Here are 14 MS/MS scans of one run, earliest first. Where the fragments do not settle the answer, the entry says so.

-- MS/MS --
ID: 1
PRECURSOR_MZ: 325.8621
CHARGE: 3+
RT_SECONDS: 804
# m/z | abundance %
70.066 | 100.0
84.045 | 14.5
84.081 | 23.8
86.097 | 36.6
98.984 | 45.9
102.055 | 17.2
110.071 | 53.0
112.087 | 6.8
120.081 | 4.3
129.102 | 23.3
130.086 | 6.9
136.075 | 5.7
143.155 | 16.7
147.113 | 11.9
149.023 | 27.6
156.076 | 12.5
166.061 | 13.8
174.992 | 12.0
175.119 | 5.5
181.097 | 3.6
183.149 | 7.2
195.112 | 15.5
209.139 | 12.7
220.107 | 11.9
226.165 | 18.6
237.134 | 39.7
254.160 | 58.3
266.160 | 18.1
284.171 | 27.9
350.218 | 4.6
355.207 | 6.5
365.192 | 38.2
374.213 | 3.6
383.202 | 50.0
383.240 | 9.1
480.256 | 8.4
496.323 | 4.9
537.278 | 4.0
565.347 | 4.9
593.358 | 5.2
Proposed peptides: {"RPEPIVHK": "99%"}
Mass error: -1.7 ppm
Bonds covered: 6 of 7
Neutral mass: 974.564 Da
Explained peaks: y1 (147.11); y2 (284.17); y3 (383.24); y4 (496.32); b2 (254.16); b3 (383.20); b4 (480.26); y1-H2O (129.10); y1-NH3 (130.09); y2-H2O (266.16); b2-NH3 (237.13); b3-H2O (365.19); a2 (226.17); a3 (355.21); IVH internal (350.22); immonium P (70.07); immonium E-H2O (84.05); immonium K-NH3 (84.08); immonium L/I (86.10); immonium E (102.06); immonium H (110.07); immonium R-NH3 (112.09)

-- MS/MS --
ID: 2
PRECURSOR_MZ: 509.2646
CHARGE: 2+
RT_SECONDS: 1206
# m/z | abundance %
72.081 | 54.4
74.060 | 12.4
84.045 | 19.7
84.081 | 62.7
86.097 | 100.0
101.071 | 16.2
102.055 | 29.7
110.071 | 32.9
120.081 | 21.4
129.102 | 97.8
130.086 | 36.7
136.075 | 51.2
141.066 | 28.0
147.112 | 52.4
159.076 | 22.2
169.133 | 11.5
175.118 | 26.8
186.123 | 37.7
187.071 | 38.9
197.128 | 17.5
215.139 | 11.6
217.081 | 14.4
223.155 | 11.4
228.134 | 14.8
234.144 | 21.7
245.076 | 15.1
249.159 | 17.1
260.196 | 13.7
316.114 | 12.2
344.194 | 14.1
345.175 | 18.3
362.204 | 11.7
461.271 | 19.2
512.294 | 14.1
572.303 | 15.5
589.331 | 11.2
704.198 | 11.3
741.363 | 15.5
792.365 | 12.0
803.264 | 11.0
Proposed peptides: {"ADELQVQSK": "99%"}
Mass error: +0.8 ppm
Bonds covered: 7 of 8
Neutral mass: 1016.515 Da
Explained peaks: y1 (147.11); y2 (234.14); y3 (362.20); y4 (461.27); y5 (589.33); b2 (187.07); b3 (316.11); y1-H2O (129.10); y1-NH3 (130.09); y3-H2O (344.19); y3-NH3 (345.18); y5-NH3 (572.30); a2 (159.08); DE-CO internal (217.08); QV internal (228.13); DE internal (245.08); immonium V (72.08); immonium E-H2O (84.05); immonium K-NH3 (84.08); immonium L/I (86.10); immonium Q (101.07); immonium E (102.06)

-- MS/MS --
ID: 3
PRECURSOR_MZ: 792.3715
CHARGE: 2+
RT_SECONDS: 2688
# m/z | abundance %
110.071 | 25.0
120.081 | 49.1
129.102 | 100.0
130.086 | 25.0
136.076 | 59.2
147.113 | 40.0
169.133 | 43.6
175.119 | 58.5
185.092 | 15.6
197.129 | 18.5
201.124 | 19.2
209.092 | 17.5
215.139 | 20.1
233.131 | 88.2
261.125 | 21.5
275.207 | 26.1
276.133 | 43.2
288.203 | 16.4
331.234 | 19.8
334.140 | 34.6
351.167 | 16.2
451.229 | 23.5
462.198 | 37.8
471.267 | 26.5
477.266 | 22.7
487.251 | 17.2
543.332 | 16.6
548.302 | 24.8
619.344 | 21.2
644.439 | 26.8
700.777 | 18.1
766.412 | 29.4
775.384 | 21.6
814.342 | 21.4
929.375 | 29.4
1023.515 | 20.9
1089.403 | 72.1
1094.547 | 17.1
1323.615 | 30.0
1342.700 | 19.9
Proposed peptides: {"M[Oxidation]INDAEQFAASDKK": "99%"}
Mass error: -0.8 ppm
Bonds covered: 9 of 13
Neutral mass: 1582.728 Da
Explained peaks: y1 (147.11); y2 (275.21); y4 (477.27); y5 (548.30); y6 (619.34); y7 (766.41); y9 (1023.52); y10 (1094.55); y12 (1323.62); b2 (261.13); y1-H2O (129.10); y1-NH3 (130.09); b2-CH4SO (197.13); a2 (233.13); immonium F (120.08)

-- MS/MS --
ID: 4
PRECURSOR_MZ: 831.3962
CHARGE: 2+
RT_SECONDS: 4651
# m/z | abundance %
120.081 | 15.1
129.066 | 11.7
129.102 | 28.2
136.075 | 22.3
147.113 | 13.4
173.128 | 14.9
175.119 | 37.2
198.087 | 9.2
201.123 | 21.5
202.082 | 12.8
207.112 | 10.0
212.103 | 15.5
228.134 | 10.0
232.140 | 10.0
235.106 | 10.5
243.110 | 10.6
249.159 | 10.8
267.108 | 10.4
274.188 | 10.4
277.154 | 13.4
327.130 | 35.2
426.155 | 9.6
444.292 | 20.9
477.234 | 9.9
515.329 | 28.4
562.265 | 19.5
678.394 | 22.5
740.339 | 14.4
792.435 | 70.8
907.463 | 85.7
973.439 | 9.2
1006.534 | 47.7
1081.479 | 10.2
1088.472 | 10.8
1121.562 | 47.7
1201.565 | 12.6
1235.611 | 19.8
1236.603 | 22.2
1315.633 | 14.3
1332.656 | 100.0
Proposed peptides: {"AGSNPNDVDNYAGIVR": "99%"}
Mass error: -1.6 ppm
Bonds covered: 12 of 15
Neutral mass: 1660.778 Da
Explained peaks: y1 (175.12); y2 (274.19); y4 (444.29); y5 (515.33); y6 (678.39); y7 (792.44); y8 (907.46); y9 (1006.53); y10 (1121.56); y11 (1235.61); y12 (1332.66); b2 (129.07); y12-NH3 (1315.63); b3-H2O (198.09); SN internal (202.08); YA-CO internal (207.11); NP internal (212.10); YA internal (235.11); PND internal (327.13); immonium Y (136.08)

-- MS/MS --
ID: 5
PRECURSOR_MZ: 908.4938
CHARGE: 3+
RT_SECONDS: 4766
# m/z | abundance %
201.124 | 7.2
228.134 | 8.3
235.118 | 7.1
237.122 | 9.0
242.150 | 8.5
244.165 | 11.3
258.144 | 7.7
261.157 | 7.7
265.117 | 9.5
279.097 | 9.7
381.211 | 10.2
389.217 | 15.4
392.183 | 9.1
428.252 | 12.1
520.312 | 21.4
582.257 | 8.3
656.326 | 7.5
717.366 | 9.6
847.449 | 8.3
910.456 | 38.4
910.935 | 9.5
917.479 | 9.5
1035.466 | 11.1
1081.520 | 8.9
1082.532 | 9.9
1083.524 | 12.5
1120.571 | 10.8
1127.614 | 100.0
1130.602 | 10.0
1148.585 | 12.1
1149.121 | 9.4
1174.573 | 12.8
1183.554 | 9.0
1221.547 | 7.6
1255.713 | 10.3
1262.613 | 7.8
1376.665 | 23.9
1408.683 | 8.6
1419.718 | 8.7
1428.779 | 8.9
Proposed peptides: {"KVEAPVSDTQAGLATKPLTVASQQQR": "60%"}
Neutral mass: 2722.460 Da
Explained peaks: y6 (717.37); y8 (917.48); y10 (1127.61); y11 (1255.71); b4 (428.25); b17++ (847.45); b9-NH3 (910.46); AGL internal (242.15); VAS internal (258.14)

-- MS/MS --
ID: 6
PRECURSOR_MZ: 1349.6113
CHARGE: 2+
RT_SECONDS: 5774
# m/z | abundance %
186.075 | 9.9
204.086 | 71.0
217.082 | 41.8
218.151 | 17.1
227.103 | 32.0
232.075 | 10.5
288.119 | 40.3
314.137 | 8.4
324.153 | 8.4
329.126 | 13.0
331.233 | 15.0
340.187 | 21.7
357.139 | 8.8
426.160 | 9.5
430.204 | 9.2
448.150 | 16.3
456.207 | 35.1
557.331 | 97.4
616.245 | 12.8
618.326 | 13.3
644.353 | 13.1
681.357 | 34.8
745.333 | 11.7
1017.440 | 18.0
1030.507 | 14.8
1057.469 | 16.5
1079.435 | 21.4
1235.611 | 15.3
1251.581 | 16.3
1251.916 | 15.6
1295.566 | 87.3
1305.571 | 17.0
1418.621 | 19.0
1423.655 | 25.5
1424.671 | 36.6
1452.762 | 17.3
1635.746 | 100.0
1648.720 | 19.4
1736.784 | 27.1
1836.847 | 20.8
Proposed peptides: {"SEAC[Carbamidomethyl]SVLNTTPDKPFC[Carbamidomethyl]C[Carbamidomethyl]SSPEIAK": "90%"}
Mass error: -0.1 ppm
Bonds covered: 11 of 23
Neutral mass: 2697.208 Da
Explained peaks: y2 (218.15); y3 (331.23); y5 (557.33); y6 (644.35); y11 (1295.57); y12 (1423.66); y14 (1635.75); y15 (1736.78); b2 (217.08); b3 (288.12); b4 (448.15); b6-H2O (616.25); PE internal (227.10); AC[Carbamidomethyl] internal (232.08); PEI internal (340.19); PDKPFC[Carbamidomethyl] internal (745.33)

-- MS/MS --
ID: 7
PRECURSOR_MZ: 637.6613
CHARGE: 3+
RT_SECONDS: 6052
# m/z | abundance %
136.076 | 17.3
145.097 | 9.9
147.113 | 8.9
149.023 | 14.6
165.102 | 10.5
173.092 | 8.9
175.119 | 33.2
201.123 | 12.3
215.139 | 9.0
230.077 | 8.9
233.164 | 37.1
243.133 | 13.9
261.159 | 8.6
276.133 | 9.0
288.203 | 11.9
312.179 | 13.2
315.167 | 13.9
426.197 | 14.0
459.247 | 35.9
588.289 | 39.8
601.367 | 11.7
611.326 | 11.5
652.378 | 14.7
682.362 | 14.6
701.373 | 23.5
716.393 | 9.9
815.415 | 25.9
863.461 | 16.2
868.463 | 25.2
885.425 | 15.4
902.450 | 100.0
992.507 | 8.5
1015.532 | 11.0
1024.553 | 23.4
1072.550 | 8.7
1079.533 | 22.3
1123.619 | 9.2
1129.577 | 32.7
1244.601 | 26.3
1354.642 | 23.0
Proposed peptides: {"KLISLSEQQLVDC[Carbamidomethyl]SYK": "60%"}
Neutral mass: 1909.962 Da
Explained peaks: y1 (147.11); b10-NH3 (1123.62); immonium Y (136.08)

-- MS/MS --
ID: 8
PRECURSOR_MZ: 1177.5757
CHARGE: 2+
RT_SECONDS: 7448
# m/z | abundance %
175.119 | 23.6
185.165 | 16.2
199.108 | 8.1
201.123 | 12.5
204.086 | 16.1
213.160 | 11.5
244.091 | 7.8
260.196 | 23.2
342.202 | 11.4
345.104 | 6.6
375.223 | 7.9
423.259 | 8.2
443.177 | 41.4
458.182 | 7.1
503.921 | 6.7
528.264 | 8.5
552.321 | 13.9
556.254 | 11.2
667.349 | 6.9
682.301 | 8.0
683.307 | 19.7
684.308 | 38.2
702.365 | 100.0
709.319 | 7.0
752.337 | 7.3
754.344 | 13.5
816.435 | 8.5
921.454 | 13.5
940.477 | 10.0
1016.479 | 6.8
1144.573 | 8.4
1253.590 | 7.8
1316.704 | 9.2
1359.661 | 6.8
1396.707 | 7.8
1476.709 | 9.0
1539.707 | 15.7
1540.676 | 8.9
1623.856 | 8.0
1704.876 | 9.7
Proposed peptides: {"VLEM[Oxidation]IDNEHLAEEIPTEDLK": "90%"}
Mass error: +0.4 ppm
Bonds covered: 7 of 19
Neutral mass: 2353.137 Da
Explained peaks: y2 (260.20); y3 (375.22); y6 (702.37); y10 (1144.57); b2 (213.16); b3 (342.20); b13 (1539.71); a2 (185.17); PTED internal (443.18)

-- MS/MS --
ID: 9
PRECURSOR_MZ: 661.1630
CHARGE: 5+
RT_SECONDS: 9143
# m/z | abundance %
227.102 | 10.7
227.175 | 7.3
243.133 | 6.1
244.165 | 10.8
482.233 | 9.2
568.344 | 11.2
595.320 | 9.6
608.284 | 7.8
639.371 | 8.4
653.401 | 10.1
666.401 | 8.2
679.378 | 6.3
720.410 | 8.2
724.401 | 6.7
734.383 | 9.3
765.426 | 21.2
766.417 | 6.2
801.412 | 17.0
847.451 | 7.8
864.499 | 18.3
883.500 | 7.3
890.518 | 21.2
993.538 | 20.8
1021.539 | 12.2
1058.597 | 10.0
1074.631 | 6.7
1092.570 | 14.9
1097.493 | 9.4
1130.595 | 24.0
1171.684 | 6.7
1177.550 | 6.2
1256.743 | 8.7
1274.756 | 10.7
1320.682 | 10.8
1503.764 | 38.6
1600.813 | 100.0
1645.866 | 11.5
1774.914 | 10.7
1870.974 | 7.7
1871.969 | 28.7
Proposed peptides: {"KPIHDKLEILSLSQVPPEFHEVGILSGYR": "90%"}
Mass error: -2.6 ppm
Bonds covered: 10 of 28
Neutral mass: 3300.779 Da
Explained peaks: y4 (482.23); y5 (595.32); y7 (765.43); y8 (864.50); y9 (993.54); y10 (1130.60); y13 (1503.76); y14 (1600.81); b9 (1074.63); b11 (1274.76); b11-H2O (1256.74); PE internal (227.10); IL internal (227.18); LE internal (243.13); PPEFH internal (608.28)

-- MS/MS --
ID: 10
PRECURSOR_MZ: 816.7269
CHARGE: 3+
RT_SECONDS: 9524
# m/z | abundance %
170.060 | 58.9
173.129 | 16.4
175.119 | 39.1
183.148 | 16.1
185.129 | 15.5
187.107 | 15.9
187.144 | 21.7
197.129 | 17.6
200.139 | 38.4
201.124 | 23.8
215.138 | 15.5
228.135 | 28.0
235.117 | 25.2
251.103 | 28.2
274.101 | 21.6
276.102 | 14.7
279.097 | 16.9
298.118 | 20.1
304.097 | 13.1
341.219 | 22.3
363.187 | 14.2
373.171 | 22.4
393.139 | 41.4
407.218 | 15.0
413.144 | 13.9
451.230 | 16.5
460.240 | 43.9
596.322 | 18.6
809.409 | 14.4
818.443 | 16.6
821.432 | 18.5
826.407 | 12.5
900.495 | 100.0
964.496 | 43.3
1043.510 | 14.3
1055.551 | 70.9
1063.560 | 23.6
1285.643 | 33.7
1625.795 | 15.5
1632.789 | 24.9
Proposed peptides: {"WQDVSADFTITEPHFTLPTDK": "90%"}
Mass error: -2.3 ppm
Bonds covered: 5 of 20
Neutral mass: 2447.159 Da
Explained peaks: y3 (363.19); y4 (460.24); y7 (821.43); y9 (1055.55); y11 (1285.64); b2-NH3 (298.12); b3-NH3 (413.14); SAD internal (274.10); DVSA internal (373.17); PHFTL internal (596.32)

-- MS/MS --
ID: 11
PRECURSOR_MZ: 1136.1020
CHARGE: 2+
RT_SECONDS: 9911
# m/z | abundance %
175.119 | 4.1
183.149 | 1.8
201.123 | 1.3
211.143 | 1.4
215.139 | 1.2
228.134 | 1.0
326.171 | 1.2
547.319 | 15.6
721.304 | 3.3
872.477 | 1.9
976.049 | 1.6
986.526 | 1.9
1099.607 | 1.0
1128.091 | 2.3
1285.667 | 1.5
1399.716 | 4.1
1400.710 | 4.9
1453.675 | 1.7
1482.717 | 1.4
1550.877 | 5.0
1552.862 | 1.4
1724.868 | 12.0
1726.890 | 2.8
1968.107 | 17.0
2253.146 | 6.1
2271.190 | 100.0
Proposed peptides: {"MGDNFRPIQLLNPIDTLASR": "90%"}
Mass error: +2.3 ppm
Bonds covered: 7 of 19
Neutral mass: 2270.189 Da
Explained peaks: y1 (175.12); y5 (547.32); y8 (872.48); y9 (986.53); y10 (1099.61); y14 (1550.88); y17 (1968.11); b6 (721.30); b11 (1285.67); b12 (1399.72); b15 (1724.87); y17-NH3++ (976.05); parent (2271.19); PID internal (326.17); b12 iso1 (1400.71)

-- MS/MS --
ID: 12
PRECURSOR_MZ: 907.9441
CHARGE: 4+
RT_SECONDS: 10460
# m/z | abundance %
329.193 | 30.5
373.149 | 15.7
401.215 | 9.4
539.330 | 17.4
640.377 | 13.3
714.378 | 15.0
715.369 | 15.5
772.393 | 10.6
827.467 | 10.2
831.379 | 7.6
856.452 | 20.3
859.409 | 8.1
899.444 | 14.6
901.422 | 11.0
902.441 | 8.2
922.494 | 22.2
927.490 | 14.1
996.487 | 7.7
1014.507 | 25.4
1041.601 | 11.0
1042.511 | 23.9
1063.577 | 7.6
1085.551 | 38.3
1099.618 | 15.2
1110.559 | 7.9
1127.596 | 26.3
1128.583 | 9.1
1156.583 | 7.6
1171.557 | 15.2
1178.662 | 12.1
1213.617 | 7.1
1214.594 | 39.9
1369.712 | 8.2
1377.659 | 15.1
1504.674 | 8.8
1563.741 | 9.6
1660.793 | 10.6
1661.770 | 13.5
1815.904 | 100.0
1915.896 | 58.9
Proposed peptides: {"M[Oxidation]TGVGGRPELILEAASDPTGPWYEYGFNFKPGR": "90%"}
Mass error: +0.5 ppm
Bonds covered: 13 of 32
Neutral mass: 3627.747 Da
Explained peaks: y3 (329.19); y8 (922.49); y9 (1085.55); y10 (1214.59); y11 (1377.66); y12 (1563.74); y13 (1660.79); y14++ (859.41); y16 (1915.90); b9 (901.42); b10 (1014.51); b11 (1127.60); b13 (1369.71); b10-H2O (996.49); b11-NH3 (1110.56)

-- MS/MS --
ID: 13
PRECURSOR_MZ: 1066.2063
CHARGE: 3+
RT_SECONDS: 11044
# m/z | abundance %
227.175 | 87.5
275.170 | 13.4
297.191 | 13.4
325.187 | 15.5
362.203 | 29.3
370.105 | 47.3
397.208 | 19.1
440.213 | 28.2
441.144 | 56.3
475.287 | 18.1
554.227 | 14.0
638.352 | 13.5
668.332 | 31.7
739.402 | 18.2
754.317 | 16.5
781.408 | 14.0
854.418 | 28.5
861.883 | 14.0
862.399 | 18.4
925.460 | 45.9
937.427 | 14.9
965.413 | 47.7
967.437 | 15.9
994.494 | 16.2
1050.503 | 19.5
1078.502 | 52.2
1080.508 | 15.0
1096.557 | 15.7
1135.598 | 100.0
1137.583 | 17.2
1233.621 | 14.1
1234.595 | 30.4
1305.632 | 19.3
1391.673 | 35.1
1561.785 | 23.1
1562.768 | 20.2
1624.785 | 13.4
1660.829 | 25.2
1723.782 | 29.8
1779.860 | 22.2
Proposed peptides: {"LLLPGGIDLDC[Carbamidomethyl]HIGVATSNDPIADTYLSAGK": "90%"}
Mass error: -4.7 ppm
Bonds covered: 10 of 30
Neutral mass: 3195.597 Da
Explained peaks: y3 (275.17); y4 (362.20); y5 (475.29); y6 (638.35); y7 (739.40); y8 (854.42); y9 (925.46); y11 (1135.60); y18 (1779.86); b2 (227.18); LPGG internal (325.19); DPIA internal (397.21); NDPI internal (440.21)

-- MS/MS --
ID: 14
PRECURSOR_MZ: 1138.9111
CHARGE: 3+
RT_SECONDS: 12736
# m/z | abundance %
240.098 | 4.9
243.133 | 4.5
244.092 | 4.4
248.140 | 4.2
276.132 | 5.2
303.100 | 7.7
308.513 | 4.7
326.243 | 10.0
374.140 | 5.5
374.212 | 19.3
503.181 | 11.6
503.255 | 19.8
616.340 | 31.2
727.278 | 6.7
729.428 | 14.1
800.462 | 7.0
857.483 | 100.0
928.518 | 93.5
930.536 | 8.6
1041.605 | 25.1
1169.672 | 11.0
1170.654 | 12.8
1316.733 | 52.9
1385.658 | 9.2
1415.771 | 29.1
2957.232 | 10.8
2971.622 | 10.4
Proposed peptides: {"ILVMASQQQEQEAGDGTNVVFQLAGALLEQAR": "90%"}
Mass error: -3.9 ppm
Bonds covered: 12 of 31
Neutral mass: 3413.711 Da
Explained peaks: y3 (374.21); y4 (503.26); y5 (616.34); y6 (729.43); y7 (800.46); y8 (857.48); y9 (928.52); y10 (1041.61); y11 (1169.67); y12 (1316.73); b3 (326.24); b12 (1385.66); LE internal (243.13); AGD internal (244.09); FQ-CO internal (248.14); FQ internal (276.13)

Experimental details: The sample comes from Schistosoma mansoni. Recorded for this sample: material: male head; time: adult, 45 days after mouse infection; sex: male. Proteins were digested with trypsin.